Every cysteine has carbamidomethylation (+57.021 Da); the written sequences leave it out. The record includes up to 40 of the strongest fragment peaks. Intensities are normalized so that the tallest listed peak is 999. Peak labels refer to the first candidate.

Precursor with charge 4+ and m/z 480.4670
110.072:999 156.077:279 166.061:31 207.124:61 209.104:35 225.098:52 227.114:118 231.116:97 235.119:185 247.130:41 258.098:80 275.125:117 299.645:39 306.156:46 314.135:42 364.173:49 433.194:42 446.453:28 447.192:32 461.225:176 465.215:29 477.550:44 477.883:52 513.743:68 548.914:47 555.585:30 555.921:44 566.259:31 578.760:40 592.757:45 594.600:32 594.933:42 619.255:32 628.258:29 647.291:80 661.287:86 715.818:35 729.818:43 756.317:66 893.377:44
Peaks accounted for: y1 +H (156.08), y2 +A (227.11), y3 +H (364.17), y4 +P (461.23), y4++ (231.12), y5++ +H (299.65), y8++ +HGH (465.22), y9++ +P (513.74), y14+++ (548.91), y15+++ +H (594.60), b2 +HH (275.13), b5 +SHE (628.26), b6 +Q (756.32), b7 +H (893.38), b7++ (447.19), b10++ +PHG (592.76), b11++ +H (661.29), b12++ +H (729.82), y2-H2O (209.10), a2 (247.13), int. HP-CO (207.12), int. HS (225.10), int. HP (235.12), int. PHA (306.16), int. PHGHH (566.26), Imm-H (110.07), y15+++ M+1 (594.93)
Likeliest peptide: HHSHEQHPHGHHPHAH
Confidence: 0.99
Modifications: none
Chemical formula: C82H107N35O21
Calculated mass: 1917.8381 Da
Precursor mass error: +0.4 ppm
Protein: Histidine-rich glycoprotein (HRG, P04196)
Observed mass: 1917.839 Da

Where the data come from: The sample comes from Homo sapiens. Recorded for this sample: material: blood plasma. The data were collected using HCD fragmentation.